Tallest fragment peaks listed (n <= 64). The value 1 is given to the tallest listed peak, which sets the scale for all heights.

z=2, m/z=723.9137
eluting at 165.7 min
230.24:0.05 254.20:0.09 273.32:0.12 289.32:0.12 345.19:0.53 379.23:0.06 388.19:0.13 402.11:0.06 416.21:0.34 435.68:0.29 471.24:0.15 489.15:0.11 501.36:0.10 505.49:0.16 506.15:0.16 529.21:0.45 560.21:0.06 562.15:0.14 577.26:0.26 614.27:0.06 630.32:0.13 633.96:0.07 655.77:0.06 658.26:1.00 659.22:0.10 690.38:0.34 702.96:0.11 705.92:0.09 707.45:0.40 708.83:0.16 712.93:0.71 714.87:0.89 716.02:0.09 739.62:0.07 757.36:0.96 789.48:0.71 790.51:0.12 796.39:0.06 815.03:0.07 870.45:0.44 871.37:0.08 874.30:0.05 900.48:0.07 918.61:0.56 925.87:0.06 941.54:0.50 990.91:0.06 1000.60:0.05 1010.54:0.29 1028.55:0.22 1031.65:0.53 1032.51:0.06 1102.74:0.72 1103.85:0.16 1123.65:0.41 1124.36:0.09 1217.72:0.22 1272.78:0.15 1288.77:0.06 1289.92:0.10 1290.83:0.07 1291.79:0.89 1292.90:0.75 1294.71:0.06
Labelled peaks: 506.15 -> y4 | 577.26 -> y5 +A | 289.32 -> y5++ | 690.38 -> y6 +L | 789.48 -> y7 +V | 918.61 -> y8 +E | 1031.65 -> y9 +L | 1102.74 -> y10 +A | 345.19 -> b1 +(+229.16)-D | 416.21 -> b2 +A | 529.21 -> b3 +L | 658.26 -> b4 +E | 757.36 -> b5 +V | 870.45 -> b6 +L | 941.54 -> b7 +A | 1028.55 -> b8 +S | 1272.78 -> b10 +LM | 402.11 -> y3-NH3 | 489.15 -> y4-NH3 | 560.21 -> y5-NH3 | 900.48 -> y8-H2O | 1010.54 -> b8-H2O | 1123.65 -> b9-H2O | 388.19 -> a2 | 501.36 -> a3 | 630.32 -> a4 | 1000.60 -> a8 | 714.87 -> precursor-H2O++ | 659.22 -> b4 iso1 | 790.51 -> y7 iso1 | 871.37 -> b6 iso1 | 1032.51 -> y9 iso1 | 1103.85 -> y10 iso1
Sequence: (+229.16)-DALEVLASLMR
ID confidence: very high
Alternative assignments: none
Calculated mass: 1445.8115 Da | Mass error: +0.9 ppm | Bonds covered: 9 of 10 | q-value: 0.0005 | Source protein: Ubiquitinconjugating enzyme subfamily protein (PAPYR_6789, A0ABQ8UK41) | Species: Paratrimastix pyriformis | Order taken from the database: L9-M10

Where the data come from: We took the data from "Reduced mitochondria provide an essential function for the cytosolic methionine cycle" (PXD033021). Sample origin: Paratrimastix pyriformis. Conditions of this sample: material: cells; tmt channels: differential centrifugation subcellular fractions (LOPIT). The proteins were cleaved with trypsin. Acquisition: CID on Orbitrap Fusion. Fragment tolerance: 0.5 m/z.